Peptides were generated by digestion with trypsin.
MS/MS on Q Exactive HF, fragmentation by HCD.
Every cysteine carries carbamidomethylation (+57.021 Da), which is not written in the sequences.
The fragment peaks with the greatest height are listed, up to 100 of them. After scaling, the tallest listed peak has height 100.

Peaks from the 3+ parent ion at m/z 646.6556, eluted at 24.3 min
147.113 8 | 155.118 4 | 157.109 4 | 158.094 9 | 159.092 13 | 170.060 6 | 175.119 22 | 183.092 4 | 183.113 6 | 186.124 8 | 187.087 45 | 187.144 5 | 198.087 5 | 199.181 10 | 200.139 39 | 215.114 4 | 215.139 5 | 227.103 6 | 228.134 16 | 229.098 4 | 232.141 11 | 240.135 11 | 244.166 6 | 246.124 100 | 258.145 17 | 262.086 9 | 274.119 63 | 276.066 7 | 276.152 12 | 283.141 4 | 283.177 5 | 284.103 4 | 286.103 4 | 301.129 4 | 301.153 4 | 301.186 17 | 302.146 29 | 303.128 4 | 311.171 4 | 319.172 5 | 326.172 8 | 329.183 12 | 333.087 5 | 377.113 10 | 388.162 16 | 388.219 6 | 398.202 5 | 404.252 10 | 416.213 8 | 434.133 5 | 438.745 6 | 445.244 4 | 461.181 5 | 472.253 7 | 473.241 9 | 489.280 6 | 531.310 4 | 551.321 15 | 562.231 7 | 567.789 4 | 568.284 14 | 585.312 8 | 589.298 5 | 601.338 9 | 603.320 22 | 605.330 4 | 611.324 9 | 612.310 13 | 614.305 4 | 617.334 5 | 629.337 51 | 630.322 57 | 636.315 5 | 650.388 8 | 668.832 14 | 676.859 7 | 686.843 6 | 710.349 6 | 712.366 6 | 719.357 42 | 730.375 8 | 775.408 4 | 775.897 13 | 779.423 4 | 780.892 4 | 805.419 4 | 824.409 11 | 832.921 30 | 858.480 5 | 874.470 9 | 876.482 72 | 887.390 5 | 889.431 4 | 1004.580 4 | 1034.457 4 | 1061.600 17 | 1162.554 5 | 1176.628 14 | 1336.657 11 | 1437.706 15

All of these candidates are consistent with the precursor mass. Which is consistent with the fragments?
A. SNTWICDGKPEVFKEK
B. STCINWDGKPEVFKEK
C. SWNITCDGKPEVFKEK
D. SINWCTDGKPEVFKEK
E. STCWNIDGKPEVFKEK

SWNITCDGKPEVFKEK, labeled C.

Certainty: confident, 99%
Ion assignments:
- 147.113: y1
- 159.092: imm(W)
- 186.124: internal GK
- 187.144: internal IT-CO
- 200.139: internal NI-CO
- 215.139: internal IT
- 227.103: internal PE
- 228.134: internal NI
- 246.124: a2
- 258.145: y2-H2O
- 262.086: internal TC
- 274.119: b2
- 276.066: internal CD
- 276.152: y2
- 283.177: internal GKP
- 301.129: internal WN
- 301.153: internal DGK
- 311.171: internal NIT-H2O
- 326.172: internal PEV
- 329.183: internal NIT
- 333.087: internal CDG
- 377.113: internal TCD
- 388.162: b3
- 398.202: internal DGKP
- 404.252: y3
- 434.133: internal TCDG
- 438.745: y7++
- 461.181: internal CDGK
- 473.241: internal PEVF
- 551.321: y4
- 601.338: internal PEVFK
- 650.388: y5
- 668.832: y11++
- 710.349: y12-H2O++
- 719.357: y12++
- 730.375: internal PEVFKE
- 775.897: y13++
- 824.409: y14-NH3++
- 832.921: y14++
- 858.480: y7-H2O
- 876.482: y7
- 1004.580: y8
- 1061.600: y9
- 1176.628: y10
- 1336.657: y11
- 1437.706: y12